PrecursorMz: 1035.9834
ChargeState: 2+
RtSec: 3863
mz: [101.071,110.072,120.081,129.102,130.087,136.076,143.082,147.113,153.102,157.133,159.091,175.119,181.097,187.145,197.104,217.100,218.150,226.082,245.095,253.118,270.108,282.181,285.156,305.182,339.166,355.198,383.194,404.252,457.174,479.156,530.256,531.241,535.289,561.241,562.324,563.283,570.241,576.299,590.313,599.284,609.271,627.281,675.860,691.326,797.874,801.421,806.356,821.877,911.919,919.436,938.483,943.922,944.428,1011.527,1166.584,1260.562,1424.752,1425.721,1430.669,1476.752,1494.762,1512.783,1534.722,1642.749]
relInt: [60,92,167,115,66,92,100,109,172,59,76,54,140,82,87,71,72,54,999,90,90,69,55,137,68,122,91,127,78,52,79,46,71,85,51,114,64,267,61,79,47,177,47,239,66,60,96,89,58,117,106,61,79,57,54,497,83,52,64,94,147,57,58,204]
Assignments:
y12	1260.562
y6	576.299
y7	691.326
y16	1642.749
PM(+15.99)PDGL internal	627.281
y3	305.182
y4	404.252
y9	919.436
y1-H2O	129.102
y1	147.113
y8	806.356
PDGL internal	383.194
PDG internal	270.108
y16(2+)	821.877
y18(2+) iso1	944.428
PM(+15.99)PD internal	457.174
y2	218.150
b3	282.181
y1-NH3	130.087
PEDID internal	570.241
y14	1430.669
y18(2+)	943.922
a2	157.133
y18-CH4SO(2+)	911.919
Putative IDs:
#1 ALPM(+15.99)PDGLPEDIDN(+0.98)GDVSAK, probability 98%
Monoisotopic mass: 2069.9463 Da | Matched intensity: 42% | Bond coverage: 13 of 19 | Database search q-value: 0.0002 | Protein: Eukaryotic translation elongation factor 2 (eEF2, P13060) | Protein's organism: Drosophila melanogaster | Precursor neutral mass: 2069.952 Da

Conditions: Biological source: Drosophila melanogaster. The peptides result from digestion with trypsin. The instrument was Q Exactive, and the fragmentation method was HCD.